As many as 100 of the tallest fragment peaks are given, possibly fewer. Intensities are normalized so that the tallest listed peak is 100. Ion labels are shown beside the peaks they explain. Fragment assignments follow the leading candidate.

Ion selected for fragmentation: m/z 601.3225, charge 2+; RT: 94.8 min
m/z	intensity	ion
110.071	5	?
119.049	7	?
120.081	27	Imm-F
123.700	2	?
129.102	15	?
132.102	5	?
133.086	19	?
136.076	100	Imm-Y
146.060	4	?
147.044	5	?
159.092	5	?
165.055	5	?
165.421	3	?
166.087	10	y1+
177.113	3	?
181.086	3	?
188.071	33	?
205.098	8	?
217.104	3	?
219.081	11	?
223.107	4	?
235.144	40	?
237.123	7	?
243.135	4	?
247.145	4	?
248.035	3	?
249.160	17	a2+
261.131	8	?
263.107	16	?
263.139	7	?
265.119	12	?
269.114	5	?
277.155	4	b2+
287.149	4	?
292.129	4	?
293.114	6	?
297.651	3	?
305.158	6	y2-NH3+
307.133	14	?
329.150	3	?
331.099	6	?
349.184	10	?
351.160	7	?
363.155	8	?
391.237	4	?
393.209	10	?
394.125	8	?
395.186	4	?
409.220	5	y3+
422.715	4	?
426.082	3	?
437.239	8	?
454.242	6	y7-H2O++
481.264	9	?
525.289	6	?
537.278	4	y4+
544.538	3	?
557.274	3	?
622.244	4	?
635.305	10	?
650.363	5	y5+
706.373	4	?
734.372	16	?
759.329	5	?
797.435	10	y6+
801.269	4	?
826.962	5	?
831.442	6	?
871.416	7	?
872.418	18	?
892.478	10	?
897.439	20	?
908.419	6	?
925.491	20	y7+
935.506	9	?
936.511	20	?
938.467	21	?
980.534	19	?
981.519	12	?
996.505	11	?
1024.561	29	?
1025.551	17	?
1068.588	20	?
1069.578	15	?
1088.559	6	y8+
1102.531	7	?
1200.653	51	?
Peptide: IYQFLQSRF
Conf.: 0.99
Theoretical neutral mass: 1200.6291 Da | Precursor mass error: +1.1 ppm | Matched intensity: 24% | Bonds covered: 7 of 8 | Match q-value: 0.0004 | Protein: Forkhead box protein F1 (FOXF1, Q12946) | Neutral mass: 1200.630 Da | Order taken from the database: S7-R8
Likely also present: VYDDLKYVW (2+, m/z 600.80): y1+ 205.098, b2+ 263.139, b6+ 734.372, b7+ 897.439, y7+ 938.467, b8+ 996.505

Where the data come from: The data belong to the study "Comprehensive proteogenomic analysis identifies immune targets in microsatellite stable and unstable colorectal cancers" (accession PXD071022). The sample was prepared from Homo sapiens. Sample details: material: primary tumor tissue (large intestine); clinical group: colorectal adenocarcinoma; extract: HLA class I peptides (W6/32 immunoprecipitation). These are peptides measured without any protease digest. Mass spectrometer: Orbitrap Ascend.